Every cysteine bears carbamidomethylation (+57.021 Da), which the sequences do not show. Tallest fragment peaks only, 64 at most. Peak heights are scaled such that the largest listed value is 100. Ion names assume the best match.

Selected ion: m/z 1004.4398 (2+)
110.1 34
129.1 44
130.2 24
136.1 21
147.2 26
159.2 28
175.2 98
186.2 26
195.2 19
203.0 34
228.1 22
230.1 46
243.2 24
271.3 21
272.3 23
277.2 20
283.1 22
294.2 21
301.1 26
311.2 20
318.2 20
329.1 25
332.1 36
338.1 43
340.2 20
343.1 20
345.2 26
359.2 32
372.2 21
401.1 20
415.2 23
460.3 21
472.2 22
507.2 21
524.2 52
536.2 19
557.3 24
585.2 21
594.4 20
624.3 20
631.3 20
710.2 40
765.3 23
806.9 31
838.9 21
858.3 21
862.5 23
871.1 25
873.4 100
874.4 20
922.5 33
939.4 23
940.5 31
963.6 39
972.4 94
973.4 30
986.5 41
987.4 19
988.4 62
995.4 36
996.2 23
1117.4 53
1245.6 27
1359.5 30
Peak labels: 175.2 y1, 338.1 y2, 524.2 y3, 710.2 y4, 873.4 y5, 988.4 y6, 1117.4 y7, 1245.6 y8, 1359.5 y9, 765.3 y11++, 838.9 y12++, 939.4 y14++, 203.0 b2, 332.1 b3, 536.2 b5, 507.2 y3-NH3, 631.3 b6-H2O, 995.4 prec-H2O++, 136.1 imm Y
Candidates:
1. MAEM(+15.99)GLNKEDYWWYR, high
Mods: oxidation on M4
Mass error: -0.2 ppm
Explained intensity: 38%
Cleavages seen: 14 of 14
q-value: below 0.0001
Residues whose order the peaks leave open: none

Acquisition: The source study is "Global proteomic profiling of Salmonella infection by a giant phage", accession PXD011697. Sample source (organism): Salmonella phage SPN3US. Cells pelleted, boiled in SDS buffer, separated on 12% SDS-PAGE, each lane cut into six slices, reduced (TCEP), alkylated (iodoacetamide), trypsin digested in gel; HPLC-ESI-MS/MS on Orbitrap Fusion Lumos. The sample: material: cells; medium: M9CA medium with glucose. Digestion enzyme: trypsin. Instrument of acquisition: Orbitrap Fusion Lumos. Fragment tolerance: 0.5 m/z.